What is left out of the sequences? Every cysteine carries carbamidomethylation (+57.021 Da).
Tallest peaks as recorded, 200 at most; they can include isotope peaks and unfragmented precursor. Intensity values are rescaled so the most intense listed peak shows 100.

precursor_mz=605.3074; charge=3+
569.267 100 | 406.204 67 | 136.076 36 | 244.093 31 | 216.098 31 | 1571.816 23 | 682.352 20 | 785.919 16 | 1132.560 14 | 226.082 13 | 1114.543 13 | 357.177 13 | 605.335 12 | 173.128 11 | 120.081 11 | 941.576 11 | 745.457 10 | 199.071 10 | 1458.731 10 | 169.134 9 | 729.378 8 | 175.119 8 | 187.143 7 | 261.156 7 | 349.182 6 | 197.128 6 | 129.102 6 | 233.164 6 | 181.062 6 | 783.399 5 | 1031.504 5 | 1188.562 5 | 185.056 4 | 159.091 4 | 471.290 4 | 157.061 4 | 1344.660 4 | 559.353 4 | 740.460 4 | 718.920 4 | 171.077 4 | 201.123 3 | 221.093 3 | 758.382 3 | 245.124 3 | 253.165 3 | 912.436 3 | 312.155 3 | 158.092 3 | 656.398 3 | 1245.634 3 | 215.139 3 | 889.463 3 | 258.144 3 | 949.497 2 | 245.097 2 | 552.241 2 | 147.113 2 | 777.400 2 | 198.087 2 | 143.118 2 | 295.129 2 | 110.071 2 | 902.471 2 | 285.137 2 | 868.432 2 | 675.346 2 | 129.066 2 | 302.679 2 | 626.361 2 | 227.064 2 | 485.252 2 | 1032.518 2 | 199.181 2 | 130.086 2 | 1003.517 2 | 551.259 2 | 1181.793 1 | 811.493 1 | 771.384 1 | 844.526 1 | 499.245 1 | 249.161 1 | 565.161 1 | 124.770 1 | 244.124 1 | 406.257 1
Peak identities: y1 = 175.119; y3 = 349.182; y4 = 406.204; y5 = 569.267; y5^2 = 285.137; y6 = 682.352; y7 = 783.399; y8 = 912.436; y10 = 1188.562; y11 = 1344.660; y12^2 = 729.378; y13^2 = 785.919; b2 = 244.093; b3 = 357.177; b5 = 626.361; b7 = 902.471; b8 = 1031.504; b9 = 1132.560; b10 = 1245.634; y1-NH3 = 158.092; y2-NH3 = 245.124; y5-H2O = 551.259; y5-NH3 = 552.241; y13-NH3^2 = 777.400; b2-H2O = 226.082; b2-NH3 = 227.064; b9-H2O = 1114.543; a2 = 216.098; a8 = 1003.517; TL-CO internal = 187.143; TL-H2O internal = 197.128; TL internal = 215.139; YG internal = 221.093; immonium F = 120.081; immonium Y = 136.076; b2 M+1 = 245.097
Shortlist:
1. NEIIRFEETLYGSSR	99%
Modified residues: none
Monoisotopic mass: 1812.9006 Da
Matched intensity: 68%
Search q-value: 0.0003
Organism: Brachypodium distachyon
Neutral mass: 1812.900 Da
Order taken from the database: N1-E2, F6-E7

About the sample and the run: The origin of the sample is Brachypodium distachyon. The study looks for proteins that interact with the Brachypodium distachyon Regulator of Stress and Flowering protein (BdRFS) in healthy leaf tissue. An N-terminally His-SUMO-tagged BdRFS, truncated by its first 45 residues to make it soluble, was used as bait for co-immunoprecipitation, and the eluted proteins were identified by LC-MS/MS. Recorded for this sample: material: leaf; health: healthy; extract: co-immunoprecipitation eluate, in-gel trypsin digest. The proteins had been digested by trypsin. The peptides were measured on Q Exactive HF. The peak lists were processed by MaxQuant, which moves fragments of known charge to their 1+ m/z.